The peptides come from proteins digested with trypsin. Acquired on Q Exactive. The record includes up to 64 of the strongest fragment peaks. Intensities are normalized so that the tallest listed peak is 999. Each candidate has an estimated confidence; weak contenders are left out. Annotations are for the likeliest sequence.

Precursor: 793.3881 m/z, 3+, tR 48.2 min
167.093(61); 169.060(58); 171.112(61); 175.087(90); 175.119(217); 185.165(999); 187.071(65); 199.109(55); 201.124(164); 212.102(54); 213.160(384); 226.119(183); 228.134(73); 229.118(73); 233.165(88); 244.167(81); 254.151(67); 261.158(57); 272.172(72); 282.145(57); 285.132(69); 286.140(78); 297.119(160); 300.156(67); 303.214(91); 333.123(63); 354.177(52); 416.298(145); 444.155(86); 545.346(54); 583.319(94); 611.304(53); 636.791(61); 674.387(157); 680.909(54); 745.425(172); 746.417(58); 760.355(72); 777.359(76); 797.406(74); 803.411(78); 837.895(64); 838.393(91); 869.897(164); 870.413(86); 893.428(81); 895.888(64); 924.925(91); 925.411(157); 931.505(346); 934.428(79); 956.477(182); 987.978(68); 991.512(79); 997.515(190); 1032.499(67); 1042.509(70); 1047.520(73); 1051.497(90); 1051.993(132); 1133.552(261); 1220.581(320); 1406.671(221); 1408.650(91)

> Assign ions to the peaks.
- 169.060: int. EG-H2O
- 171.112: int. GL
- 185.165: a2
- 187.071: int. EG
- 201.124: int. VE-CO
- 213.160: b2
- 229.118: int. VE
- 282.145: int. EGL-H2O
- 286.140: int. VEG
- 300.156: int. EGL
- 303.214: y2
- 333.123: int. GQM[Oxidation]
- 416.298: y3
- 545.346: y4
- 674.387: y5
- 745.425: y6
- 777.359: y12²⁺
- 837.895: y14-CH4SO²⁺
- 838.393: y14-CH4SO²⁺+i
- 869.897: y14²⁺
- 924.925: y15-H2O²⁺
- 925.411: y15-NH3²⁺
- 931.505: y7
- 1133.552: y9
- 1220.581: y10
- 1406.671: y11

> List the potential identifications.
LVEGLQGQM[Oxidation]WSSDWAEELRK
Match confidence: high, 99%